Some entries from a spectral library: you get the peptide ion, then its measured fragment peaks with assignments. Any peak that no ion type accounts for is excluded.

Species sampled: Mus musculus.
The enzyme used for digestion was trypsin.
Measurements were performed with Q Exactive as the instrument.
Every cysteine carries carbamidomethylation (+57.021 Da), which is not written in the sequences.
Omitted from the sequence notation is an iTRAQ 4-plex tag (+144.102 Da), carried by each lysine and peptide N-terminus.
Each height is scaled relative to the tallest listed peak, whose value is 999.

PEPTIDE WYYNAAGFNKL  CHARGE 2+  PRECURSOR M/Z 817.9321
120.0810 = 145 [Imm-F]
136.0760 = 139 [Imm-Y]
145.1090 = 999 [cleaved tag]
159.0920 = 80 [Imm-W]
278.1130 = 42 [int. YN]
303.1930 = 110 [a1]
331.1880 = 540 [b1]
349.1500 = 51 [int. YNA]
387.2470 = 52 [int. NK]
404.2990 = 340 [y2]
494.2510 = 159 [b2]
501.3150 = 44 [y3-NH3]
518.3420 = 248 [y3]
591.3360 = 81 [int. GFNK]
629.3210 = 96 [a3]
657.3150 = 80 [b3]
665.4120 = 110 [y4]
705.4100 = 46 [y5-NH3]
722.4320 = 303 [y5]
743.3640 = 44 [a4]
771.3570 = 168 [b4]
793.4690 = 211 [y6]
842.3940 = 117 [b5]
864.5060 = 133 [y7]
978.5460 = 100 [y8]
1141.6080 = 79 [y9]
1304.6760 = 59 [y10]
Chance of being right: 0.99